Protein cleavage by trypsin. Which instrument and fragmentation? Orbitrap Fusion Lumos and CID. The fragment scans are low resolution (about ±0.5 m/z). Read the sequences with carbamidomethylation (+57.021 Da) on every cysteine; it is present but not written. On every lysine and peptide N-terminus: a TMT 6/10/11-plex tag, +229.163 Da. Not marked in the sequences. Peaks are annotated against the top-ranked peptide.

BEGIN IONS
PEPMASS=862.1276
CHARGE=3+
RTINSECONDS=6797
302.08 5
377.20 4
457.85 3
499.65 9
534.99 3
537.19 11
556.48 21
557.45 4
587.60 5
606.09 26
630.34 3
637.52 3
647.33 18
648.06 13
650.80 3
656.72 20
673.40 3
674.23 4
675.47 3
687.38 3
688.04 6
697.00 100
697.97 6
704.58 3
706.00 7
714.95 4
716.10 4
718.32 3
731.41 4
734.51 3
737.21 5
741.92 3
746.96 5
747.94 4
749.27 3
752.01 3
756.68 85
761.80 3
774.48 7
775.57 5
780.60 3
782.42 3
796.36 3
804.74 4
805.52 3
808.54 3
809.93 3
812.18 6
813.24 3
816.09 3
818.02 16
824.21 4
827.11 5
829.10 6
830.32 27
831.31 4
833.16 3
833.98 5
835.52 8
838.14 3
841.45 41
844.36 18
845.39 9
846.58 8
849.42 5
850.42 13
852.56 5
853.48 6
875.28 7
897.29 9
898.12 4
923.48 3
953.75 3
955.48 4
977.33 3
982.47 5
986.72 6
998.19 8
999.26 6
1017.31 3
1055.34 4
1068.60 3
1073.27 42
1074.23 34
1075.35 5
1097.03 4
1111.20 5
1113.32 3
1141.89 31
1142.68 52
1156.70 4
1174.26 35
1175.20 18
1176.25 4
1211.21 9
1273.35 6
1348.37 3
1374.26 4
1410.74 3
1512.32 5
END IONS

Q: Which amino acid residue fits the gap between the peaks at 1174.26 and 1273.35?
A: Spacing 99.09 -> valine (V), residue mass 99.07.

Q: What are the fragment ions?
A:
b12-H2O++	697.00
b13++	756.68
y11	1073.27
y12	1174.26
y11 iso1	1074.23
b21++	1141.89
b9++	556.48
y12 iso1	1175.20
b3-H2O or y11++	537.19
b8++	499.65
b16-H2O++ or b16-NH3++	897.29
b8	998.19
y9	875.28
b6	812.18
b8 iso1	999.26
y13	1273.35
y12++	587.60
y3	302.08
b12	1410.74
b6 iso1	813.24

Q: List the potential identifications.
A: VLLEAGEGLVTVTPTTGSDGRPDA, 0.99

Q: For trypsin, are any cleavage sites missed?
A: Zero missed sites.